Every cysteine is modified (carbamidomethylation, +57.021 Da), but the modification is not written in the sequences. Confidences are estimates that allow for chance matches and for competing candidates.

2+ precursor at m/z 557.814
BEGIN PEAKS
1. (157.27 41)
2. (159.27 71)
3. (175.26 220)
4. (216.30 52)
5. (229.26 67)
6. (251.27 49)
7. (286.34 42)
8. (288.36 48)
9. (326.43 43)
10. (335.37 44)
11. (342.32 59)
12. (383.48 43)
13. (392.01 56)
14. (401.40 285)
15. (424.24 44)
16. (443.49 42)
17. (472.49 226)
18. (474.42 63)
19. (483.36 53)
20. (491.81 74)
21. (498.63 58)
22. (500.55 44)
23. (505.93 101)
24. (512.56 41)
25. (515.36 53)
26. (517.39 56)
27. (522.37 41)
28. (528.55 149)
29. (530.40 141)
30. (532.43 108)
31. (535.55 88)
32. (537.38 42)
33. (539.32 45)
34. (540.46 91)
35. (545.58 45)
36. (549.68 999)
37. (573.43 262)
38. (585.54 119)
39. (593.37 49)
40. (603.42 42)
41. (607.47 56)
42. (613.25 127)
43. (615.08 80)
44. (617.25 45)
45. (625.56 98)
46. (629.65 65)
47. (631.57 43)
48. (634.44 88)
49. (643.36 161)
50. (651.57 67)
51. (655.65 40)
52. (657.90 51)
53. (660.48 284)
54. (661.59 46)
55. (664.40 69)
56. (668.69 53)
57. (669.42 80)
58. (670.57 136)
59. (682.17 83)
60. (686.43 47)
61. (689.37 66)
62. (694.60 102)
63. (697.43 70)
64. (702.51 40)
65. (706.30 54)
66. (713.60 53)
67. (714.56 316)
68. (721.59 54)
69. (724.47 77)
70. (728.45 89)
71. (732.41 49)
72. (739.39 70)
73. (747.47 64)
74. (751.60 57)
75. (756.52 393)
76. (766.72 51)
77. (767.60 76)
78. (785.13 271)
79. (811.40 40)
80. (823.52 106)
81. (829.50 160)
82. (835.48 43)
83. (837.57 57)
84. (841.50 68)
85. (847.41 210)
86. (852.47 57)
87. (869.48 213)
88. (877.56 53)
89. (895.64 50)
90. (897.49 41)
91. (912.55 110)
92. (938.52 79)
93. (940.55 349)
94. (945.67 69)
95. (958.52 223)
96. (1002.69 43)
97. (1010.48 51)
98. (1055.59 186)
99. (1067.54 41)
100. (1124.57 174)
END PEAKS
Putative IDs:
- REDELILAR, probability 99%
Molecular formula: C47H83N15O16; Theoretical neutral mass: 1113.6142 Da; Bonds covered: 8 of 8; Order not shown by the fragments: none
Peak identities: 175.26 is y_1 | 472.49 is y_4 | 585.54 is y_5 | 714.56 is y_6 | 829.50 is y_7 | 958.52 is y_8 | 286.34 is b_2 | 401.40 is b_3 | 530.40 is b_4 | 643.36 is b_5 | 756.52 is b_6 | 869.48 is b_7 | 940.55 is b_8 | 157.27 is y_1-H2O | 229.26 is y_2-NH3 | 342.32 is y_3-NH3 | 739.39 is b_6-NH3 | 852.47 is b_7-NH3

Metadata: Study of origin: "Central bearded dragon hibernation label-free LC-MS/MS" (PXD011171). Species: Pogona vitticeps. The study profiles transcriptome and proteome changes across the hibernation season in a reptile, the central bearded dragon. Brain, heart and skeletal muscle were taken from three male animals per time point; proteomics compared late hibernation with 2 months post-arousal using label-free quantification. Digestion: trypsin. These spectra were measured on Orbitrap Fusion Lumos. The fragment scans are low resolution (about ±0.5 m/z).